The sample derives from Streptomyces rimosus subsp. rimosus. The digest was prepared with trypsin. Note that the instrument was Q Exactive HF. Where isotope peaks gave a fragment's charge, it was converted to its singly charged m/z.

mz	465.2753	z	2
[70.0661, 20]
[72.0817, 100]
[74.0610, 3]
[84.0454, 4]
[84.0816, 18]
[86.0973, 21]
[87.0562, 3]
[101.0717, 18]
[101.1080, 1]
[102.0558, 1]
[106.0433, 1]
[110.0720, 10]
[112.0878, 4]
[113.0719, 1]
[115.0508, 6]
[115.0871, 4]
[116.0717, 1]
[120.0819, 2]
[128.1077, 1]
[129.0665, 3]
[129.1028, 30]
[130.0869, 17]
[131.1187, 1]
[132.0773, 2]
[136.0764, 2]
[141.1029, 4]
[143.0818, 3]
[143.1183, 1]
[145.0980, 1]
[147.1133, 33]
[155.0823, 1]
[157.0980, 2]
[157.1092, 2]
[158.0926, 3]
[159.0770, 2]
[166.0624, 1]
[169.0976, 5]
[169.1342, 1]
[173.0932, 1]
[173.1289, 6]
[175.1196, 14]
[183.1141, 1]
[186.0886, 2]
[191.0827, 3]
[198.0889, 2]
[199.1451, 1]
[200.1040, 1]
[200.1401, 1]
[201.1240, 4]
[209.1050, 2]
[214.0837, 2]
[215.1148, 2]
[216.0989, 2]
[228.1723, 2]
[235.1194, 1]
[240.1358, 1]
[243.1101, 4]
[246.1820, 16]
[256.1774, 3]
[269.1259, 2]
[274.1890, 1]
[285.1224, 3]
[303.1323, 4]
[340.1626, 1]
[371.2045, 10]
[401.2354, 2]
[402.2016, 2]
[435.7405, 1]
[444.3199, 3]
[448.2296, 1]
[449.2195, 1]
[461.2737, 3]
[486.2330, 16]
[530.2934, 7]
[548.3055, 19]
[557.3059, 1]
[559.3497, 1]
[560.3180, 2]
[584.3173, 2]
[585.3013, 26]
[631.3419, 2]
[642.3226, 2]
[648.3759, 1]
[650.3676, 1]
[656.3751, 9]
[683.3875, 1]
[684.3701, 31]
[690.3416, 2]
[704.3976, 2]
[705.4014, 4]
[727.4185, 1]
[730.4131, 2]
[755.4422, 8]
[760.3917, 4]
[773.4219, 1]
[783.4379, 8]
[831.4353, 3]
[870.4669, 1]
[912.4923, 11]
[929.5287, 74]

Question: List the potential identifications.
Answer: RVN(+0.98)DVVVK, almost certain

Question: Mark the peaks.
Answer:
72.0817	Imm-V
84.0816	Imm-K-NH3
101.1080	Imm-K
112.0878	Imm-R-NH3
129.1028	y1-H2O
130.0869	y1-NH3
147.1133	y1
228.1723	y2-H2O
246.1820	y2
256.1774	b2
371.2045	b3
444.3199	y4
486.2330	b4
557.3059	a5
559.3497	y5
585.3013	b5
656.3751	a6
684.3701	b6
755.4422	a7
783.4379	b7

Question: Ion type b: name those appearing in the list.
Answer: b2, b3, b4, b5, b6 and b7.

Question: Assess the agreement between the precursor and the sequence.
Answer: The calculated m/z equals 465.2744; accordingly, the error equals +2.0 ppm.

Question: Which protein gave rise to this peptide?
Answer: Large ribosomal subunit protein uL30 (rpmD, A0ABY3Z3R5), residues 30 to 37.